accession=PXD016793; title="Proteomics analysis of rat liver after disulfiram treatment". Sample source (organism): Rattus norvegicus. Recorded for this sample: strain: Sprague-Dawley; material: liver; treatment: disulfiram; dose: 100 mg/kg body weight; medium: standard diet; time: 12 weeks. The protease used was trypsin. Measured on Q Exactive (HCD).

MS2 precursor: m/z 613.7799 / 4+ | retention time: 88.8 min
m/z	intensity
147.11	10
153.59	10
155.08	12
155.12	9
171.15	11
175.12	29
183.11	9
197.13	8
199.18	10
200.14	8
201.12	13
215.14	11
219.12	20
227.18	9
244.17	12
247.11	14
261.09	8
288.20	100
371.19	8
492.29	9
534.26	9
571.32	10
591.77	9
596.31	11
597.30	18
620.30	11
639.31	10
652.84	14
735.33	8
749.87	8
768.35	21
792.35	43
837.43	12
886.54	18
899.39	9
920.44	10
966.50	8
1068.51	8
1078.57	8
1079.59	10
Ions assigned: y1 at 175.12; y5 at 620.30; y6 at 735.33; y7 at 792.35; y8 at 920.44; y9(2+) at 534.26; y10(2+) at 591.77; b5 at 639.31; b6 at 768.35; b7 at 899.39
Sequences that fit:
1. KFYEAEMEELDFKGDTEQSR (confidence 99%)
Formula: C106H158N26O39S
Calculated mass: 2451.0900 Da
Precursor mass error: +0.2 ppm
Matched intensity: 27%
Cleavages seen: 10 of 19
Source protein: Serpin B6 (Serpinb6a, A0ABK0LM84)
Location: 178-197
Observed mass: 2451.090 Da